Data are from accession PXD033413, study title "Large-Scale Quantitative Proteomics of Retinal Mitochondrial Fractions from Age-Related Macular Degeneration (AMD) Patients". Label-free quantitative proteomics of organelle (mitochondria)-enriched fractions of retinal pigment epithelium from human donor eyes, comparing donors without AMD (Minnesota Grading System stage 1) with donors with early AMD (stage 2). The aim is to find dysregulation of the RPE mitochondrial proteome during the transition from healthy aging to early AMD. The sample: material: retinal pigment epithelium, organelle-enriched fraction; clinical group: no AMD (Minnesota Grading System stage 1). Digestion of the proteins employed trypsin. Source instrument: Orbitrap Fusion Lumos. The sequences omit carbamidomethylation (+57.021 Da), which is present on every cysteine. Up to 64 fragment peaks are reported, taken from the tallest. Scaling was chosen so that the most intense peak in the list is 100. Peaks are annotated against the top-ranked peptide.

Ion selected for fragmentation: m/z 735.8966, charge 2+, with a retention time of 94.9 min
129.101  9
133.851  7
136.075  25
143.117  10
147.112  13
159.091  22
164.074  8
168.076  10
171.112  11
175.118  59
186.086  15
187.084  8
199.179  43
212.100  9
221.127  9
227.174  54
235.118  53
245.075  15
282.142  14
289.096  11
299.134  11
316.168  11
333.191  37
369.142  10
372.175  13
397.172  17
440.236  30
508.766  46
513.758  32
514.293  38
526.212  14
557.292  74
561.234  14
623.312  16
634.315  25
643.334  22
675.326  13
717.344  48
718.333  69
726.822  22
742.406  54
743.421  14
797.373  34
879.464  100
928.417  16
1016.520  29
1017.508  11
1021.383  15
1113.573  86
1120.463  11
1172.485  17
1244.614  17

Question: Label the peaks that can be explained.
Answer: 175.118: y1 +R; 514.293: y4 +PLE; 643.334: y5 +E; 742.406: y6 +V; 879.464: y7 +H; 440.236: y7++; 1016.520: y8 +H; 508.766: y8++; 1113.573: y9 +P; 557.292: y9++; 1244.614: y10 +M; 227.174: b2 +IL; 199.179: a2; 235.118: internal-PH; 372.175: internal-PHH

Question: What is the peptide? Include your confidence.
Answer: ILMPHHVEPLER
Chance of being right: 99%
Could also be: none in contention

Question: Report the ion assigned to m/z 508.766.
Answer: m/z: 508.766 | Ion: y8++ | Description: the last 8 residues (HHVEPLER), charge 2+

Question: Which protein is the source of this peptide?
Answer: Serpin H1 (SERPINH1, P50454), residues 269 to 280.

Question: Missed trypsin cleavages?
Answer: Missed cleavages: none.